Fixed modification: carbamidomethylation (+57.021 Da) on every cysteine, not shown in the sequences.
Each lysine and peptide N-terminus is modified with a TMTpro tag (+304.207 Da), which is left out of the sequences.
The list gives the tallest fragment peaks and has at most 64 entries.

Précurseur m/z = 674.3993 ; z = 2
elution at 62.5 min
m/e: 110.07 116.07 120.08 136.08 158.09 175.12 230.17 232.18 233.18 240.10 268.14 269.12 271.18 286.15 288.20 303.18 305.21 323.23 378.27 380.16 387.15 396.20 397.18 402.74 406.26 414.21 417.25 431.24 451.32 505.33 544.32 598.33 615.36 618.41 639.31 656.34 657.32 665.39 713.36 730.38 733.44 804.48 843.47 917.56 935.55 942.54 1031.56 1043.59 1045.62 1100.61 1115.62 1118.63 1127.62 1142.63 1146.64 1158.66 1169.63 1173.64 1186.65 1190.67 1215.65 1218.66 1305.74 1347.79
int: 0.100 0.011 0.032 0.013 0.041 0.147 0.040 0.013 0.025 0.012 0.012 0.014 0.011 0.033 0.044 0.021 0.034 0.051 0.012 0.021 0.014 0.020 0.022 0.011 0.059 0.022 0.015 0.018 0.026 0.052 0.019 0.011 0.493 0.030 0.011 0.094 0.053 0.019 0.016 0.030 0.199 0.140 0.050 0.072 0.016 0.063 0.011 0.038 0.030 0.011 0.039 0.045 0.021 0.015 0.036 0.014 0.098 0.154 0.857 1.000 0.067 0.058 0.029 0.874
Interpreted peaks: {"y1": 175.12, "y2": 303.18, "y3": 431.24, "y4": 544.32, "y5": 615.36, "y6": 730.38, "y7": 843.47, "y8": 942.54, "b1": 406.26, "b2": 505.33, "b3": 618.41, "b4": 733.44, "b5": 804.48, "b6": 917.56, "b7": 1045.62, "y1-NH3": 158.09, "y2-NH3": 286.15, "y3-NH3": 414.21, "y5-NH3": 598.33, "y6-NH3": 713.36, "a1": 378.27, "prec-H2O^2+": 665.39, "prec": 1347.79, "intact tag": 305.21}
Possible sequences:
* TVLDALQQR, 99%
Elemental formula: C52[13C]7H103N15[15N]2O18
Theoretical neutral mass: 1346.7843 Da
Explained intensity: 44%
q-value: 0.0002
Species: Rattus norvegicus

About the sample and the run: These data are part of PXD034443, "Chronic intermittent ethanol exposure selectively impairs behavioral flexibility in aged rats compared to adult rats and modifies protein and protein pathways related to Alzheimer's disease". The sample comes from Rattus norvegicus. Sample conditions: material: hippocampus; time: aged (70 weeks old at start); tmt mix: ethanol gavage and water gavage rats; fraction: 9. Proteins were subjected to digestion with trypsin. Acquisition was done on Q Exactive HF.